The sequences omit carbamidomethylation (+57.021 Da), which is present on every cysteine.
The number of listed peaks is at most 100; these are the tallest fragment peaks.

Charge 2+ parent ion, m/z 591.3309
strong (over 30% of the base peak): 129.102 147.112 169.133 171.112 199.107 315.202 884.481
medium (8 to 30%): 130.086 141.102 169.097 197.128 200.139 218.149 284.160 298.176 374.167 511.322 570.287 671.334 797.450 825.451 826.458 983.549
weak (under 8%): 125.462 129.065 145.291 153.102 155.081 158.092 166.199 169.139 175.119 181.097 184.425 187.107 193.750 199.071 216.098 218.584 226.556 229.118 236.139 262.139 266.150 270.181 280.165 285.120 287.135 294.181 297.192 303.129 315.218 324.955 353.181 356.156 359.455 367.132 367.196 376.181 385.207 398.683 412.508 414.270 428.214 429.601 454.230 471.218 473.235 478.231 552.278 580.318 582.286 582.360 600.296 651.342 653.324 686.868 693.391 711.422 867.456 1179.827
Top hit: TPVSSQAPVPAK - 98%
Mods: none
Precursor mass error: +1.7 ppm
Organism: Homo sapiens
Measured neutral mass: 1180.647 Da
Fragment matches:
y1-H2O 129.10
y1-NH3 130.09
internal AP-CO 141.10
y1 147.11
internal AP 169.10
internal PV-CO 169.13
a2 171.11
b2-H2O 181.10
internal VS 187.11
internal PV 197.13
b2 199.11
y2-H2O 200.14
internal SQ 216.10
y2 218.15
internal PVS-H2O 266.15
a3 270.18
b3-H2O 280.17
internal PVS 284.16
internal SSQ-H2O 285.12
internal SQA 287.14
internal PVP 294.18
y3-H2O 297.19
b3 298.18
internal SSQ 303.13
y3 315.20
b4-H2O 367.20
internal SSQA 374.17
b4 385.21
y4 414.27
b5-H2O 454.23
y5 511.32
internal PVSSQA 570.29
b6-H2O 582.29
y6 582.36
b6 600.30
b7-H2O 653.32
b7 671.33
y7-NH3 693.39
y8 797.45
b9 867.46
y9 884.48
y10 983.55

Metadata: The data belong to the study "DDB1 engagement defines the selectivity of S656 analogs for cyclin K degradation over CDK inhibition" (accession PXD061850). This one is from Homo sapiens. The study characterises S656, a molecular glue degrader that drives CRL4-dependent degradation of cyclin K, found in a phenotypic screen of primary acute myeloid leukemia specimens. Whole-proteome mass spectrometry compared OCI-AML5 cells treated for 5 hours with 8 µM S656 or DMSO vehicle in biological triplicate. Proteins were proteolysed with trypsin. Tandem mass spectra were obtained on Q Exactive HF by means of HCD fragmentation.